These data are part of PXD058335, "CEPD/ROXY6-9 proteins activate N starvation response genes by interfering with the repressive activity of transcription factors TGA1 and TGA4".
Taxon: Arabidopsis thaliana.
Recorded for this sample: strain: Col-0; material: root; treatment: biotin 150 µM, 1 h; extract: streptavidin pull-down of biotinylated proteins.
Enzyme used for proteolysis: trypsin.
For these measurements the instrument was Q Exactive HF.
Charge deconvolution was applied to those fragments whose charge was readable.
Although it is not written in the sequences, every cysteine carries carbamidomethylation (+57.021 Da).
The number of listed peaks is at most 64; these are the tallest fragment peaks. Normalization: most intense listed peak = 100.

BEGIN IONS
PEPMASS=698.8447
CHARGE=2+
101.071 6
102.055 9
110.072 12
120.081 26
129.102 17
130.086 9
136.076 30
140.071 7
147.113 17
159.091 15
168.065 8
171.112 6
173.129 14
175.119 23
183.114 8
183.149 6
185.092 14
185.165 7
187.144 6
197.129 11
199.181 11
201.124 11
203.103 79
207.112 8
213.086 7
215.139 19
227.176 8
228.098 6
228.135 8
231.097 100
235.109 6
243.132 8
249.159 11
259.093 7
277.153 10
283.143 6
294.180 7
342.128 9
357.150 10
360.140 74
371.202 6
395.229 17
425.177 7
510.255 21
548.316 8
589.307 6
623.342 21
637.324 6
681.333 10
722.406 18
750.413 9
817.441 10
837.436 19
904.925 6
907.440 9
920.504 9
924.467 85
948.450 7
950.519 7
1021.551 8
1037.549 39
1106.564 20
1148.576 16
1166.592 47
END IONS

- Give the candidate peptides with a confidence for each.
  TEEISDVLDTFK, 0.99

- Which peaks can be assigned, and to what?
  imm E (102.055); imm F (120.081); y1-H2O (129.102); y1-NH3 (130.086); y1 (147.113); int(IS-CO) (173.129); int(IS-H2O) (183.114); int(IS) (201.124); a2 (203.103); b2-H2O (213.086); int(EI-CO) (215.139); b2 (231.097); int(EI) (243.132); int(EE) (259.093); y2-NH3 (277.153); y2 (294.180); b3-H2O (342.128); b3 (360.140); y3 (395.229); y4 (510.255); y5 (623.342); y6 (722.406); y7 (837.436); y8-NH3 (907.440); y8 (924.467); y9 (1037.549); y10-H2O (1148.576); y10 (1166.592)

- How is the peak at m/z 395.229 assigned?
  The peak at m/z 395.229 is assigned to y3, which represents the last 3 residues (TFK), charge 1+.

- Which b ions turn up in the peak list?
  b2 and b3.

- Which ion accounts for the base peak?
  You are looking at b2 at m/z 231.097, which corresponds to the first 2 residues (TE), charge 1+.